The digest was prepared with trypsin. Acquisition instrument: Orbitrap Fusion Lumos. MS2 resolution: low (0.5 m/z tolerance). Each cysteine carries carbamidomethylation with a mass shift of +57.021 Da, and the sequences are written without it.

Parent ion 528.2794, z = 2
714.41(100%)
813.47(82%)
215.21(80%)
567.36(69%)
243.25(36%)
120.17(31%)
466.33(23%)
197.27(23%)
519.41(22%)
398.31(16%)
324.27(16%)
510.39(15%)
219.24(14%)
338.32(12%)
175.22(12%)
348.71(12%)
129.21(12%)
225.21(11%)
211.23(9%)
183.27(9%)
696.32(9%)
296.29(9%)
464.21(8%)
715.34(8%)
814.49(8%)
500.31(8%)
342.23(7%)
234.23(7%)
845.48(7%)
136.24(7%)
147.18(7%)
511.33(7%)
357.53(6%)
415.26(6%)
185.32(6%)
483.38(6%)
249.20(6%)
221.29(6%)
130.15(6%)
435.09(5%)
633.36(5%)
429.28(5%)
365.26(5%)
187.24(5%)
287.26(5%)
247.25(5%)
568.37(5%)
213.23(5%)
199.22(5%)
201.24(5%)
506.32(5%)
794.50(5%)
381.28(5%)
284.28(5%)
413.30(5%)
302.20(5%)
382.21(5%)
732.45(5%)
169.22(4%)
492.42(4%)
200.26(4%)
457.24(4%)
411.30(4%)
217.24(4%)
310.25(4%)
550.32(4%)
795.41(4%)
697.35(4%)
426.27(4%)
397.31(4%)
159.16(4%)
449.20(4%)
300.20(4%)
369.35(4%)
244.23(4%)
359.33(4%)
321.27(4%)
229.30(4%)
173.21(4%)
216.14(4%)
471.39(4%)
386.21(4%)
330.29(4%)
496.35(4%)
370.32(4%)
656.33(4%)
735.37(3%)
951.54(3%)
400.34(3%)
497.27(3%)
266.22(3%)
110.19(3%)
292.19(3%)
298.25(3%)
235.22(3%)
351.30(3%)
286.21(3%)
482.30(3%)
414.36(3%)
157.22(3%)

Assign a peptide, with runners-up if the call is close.
EIVFTQYR (prob. 99%)

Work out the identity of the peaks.
714.41	y5
813.47	y6
215.21	a2
567.36	y4
243.25	b2
120.17	imm. F
466.33	y3
519.41	precursor-H2O 2+
398.31	y6-H2O 2+
324.27	b3-H2O
338.32	y2
175.22	y1
348.71	y5-H2O 2+
225.21	b2-H2O
715.34	y5 isotope
814.49	y6 isotope
342.23	b3
136.24	imm. Y
568.37	y4 isotope
550.32	y4-NH3
321.27	y2-NH3
471.39	b4-H2O
157.22	y1-H2O